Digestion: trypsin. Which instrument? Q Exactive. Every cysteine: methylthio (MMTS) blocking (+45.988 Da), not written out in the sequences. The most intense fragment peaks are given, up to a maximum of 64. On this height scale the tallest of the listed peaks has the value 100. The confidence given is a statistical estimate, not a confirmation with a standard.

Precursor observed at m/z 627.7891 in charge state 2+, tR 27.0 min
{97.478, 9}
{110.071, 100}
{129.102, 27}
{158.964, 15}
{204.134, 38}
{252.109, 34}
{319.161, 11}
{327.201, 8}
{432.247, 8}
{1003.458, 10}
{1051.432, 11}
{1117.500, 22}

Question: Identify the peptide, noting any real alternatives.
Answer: HNEEAQNLN(deam)GK (confidence 99%)

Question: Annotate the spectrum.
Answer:
110.071,imm. H
129.102,y1-H2O
204.134,y2
252.109,b2
319.161,y3
432.247,y4
1003.458,y9
1051.432,b9
1117.500,y10

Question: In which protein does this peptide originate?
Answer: Replication factor C subunit 1 (RFC1, P38630), residues 407 to 417.

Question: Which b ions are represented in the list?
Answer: b2 and b9.

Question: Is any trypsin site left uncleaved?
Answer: Zero.

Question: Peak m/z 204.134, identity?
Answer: The m/z 204.134 peak is y2, meaning the last 2 residues (GK), charge 1+.